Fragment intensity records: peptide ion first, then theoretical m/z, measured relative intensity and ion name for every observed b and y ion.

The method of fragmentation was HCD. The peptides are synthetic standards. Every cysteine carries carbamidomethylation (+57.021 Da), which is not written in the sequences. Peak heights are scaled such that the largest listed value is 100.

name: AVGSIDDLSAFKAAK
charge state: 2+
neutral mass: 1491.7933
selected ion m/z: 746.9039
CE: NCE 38
mass & RA (%) & Annotation \\
147.113 & 26 & y1 \\
171.113 & 100 & b2 \\
218.150 & 24 & y2 \\
228.134 & 40 & b3 \\
289.187 & 45 & y3 \\
315.166 & 26 & b4 \\
417.282 & 48 & y4 \\
533.282 & 4 & y10++ \\
543.277 & 2 & b6 \\
564.350 & 34 & y5 \\
589.824 & 2 & y11++ \\
635.388 & 23 & y6 \\
658.304 & 2 & b7 \\
661.851 & 2 & y13++ \\
722.420 & 43 & y7 \\
835.504 & 20 & y8 \\
950.531 & 17 & y9 \\
1065.557 & 36 & y10 \\
1178.642 & 8 & y11 \\
1265.674 & 3 & y12 \\
1322.695 & 14 & y13 \\

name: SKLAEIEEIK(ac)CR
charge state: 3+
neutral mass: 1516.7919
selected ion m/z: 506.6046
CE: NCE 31
mass & RA (%) & Annotation \\
175.119 & 12 & y1 \\
216.134 & 8 & b2 \\
253.131 & 12 & y3++ \\
265.153 & 1 & b5++ \\
309.673 & 15 & y4++ \\
329.218 & 4 & b3 \\
335.150 & 43 & y2 \\
386.216 & 2 & b7++ \\
400.255 & 6 & b4 \\
505.255 & 100 & y3 \\
529.298 & 33 & b5 \\
618.339 & 51 & y4 \\
642.382 & 25 & b6 \\
747.382 & 47 & y5 \\
771.425 & 14 & b7 \\
876.424 & 17 & y6 \\
900.467 & 21 & b8 \\
1013.551 & 2 & b9 \\

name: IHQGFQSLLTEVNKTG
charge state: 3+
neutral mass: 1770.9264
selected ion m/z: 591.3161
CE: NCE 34
mass & RA (%) & Annotation \\
177.087 & 28 & y2 \\
251.150 & 55 & b2 \\
305.182 & 52 & y3 \\
356.182 & 19 & b6++ \\
379.209 & 39 & b3 \\
399.698 & 26 & b7++ \\
419.225 & 51 & y4 \\
436.230 & 20 & b4 \\
456.240 & 14 & b8++ \\
518.293 & 58 & y5 \\
563.306 & 15 & b10++ \\
583.299 & 51 & b5 \\
647.336 & 40 & y6 \\
711.357 & 41 & b6 \\
748.384 & 80 & y7 \\
798.389 & 100 & b7 \\
861.468 & 40 & y8 \\
911.473 & 52 & b8 \\
1024.557 & 19 & b9 \\

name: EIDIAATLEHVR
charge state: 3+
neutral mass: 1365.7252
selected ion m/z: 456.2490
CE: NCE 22
mass & RA (%) & Annotation \\
175.119 & 2 & y1 \\
243.134 & 3 & b2 \\
274.187 & 1 & y2 \\
327.190 & 3 & y5++ \\
377.714 & 12 & y6++ \\
411.246 & 3 & y3 \\
413.233 & 27 & y7++ \\
448.751 & 100 & y8++ \\
505.293 & 15 & y9++ \\
540.289 & 6 & y4 \\
562.807 & 48 & y10++ \\
619.349 & 1 & y11++ \\
653.373 & 4 & y5 \\
754.421 & 5 & y6 \\
825.458 & 3 & y7 \\
896.495 & 3 & y8 \\